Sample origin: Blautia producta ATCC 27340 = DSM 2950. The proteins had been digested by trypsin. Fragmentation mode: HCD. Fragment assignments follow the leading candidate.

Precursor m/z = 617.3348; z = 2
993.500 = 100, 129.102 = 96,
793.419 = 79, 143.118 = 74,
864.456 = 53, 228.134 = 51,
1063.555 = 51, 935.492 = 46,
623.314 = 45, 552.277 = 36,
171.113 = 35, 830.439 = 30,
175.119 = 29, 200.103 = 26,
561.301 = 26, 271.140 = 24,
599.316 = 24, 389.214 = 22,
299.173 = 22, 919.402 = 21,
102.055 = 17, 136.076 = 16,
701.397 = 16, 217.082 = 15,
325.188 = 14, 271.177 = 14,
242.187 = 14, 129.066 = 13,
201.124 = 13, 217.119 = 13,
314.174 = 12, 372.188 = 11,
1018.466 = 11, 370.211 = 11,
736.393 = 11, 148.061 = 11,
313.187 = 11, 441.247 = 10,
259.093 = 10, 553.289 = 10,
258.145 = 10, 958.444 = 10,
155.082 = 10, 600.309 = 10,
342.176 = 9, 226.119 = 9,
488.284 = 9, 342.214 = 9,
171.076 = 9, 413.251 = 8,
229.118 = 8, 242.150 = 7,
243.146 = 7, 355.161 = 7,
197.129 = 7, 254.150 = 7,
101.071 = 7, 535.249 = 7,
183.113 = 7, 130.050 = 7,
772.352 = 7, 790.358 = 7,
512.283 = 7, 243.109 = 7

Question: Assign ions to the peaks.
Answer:
ion	m/z
y(3) +NQK	389.214
y(4) +Y	552.277
y(5) +A	623.314
y(6) +L	736.393
y(7) +G	793.419
y(8) +A	864.456
y(9) +A	935.492
y(11) +GA	1063.555
b(2) +AV	171.113
b(3) +G	228.134
b(4) +A	299.173
b(5) +A	370.211
b(6) +A	441.247
y(1)-H2O	129.102
y(2)-NH3	258.145
y(3)-NH3	372.188
y(4)-NH3	535.249
a(2)	143.118
a(4)	271.177
a(5)	342.214
a(6)	413.251
int(GA)	129.066
int(GAA)	200.103
int(AGL)	242.150
int(NQ)	243.109
int(GAAA)	271.140
int(AAGL)	313.187
Q immonium	101.071
Y immonium	136.076

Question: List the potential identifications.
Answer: AVGAAAGLAYNQK
Chance of being right: 99%

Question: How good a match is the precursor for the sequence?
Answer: Error +3.0 ppm vs. calculated m/z 617.3329.

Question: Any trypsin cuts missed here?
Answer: Count: 0.

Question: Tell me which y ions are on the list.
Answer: y3, y4, y5, y6, y7, y8, y9 and y11.

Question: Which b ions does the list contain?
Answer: b2, b3, b4, b5 and b6.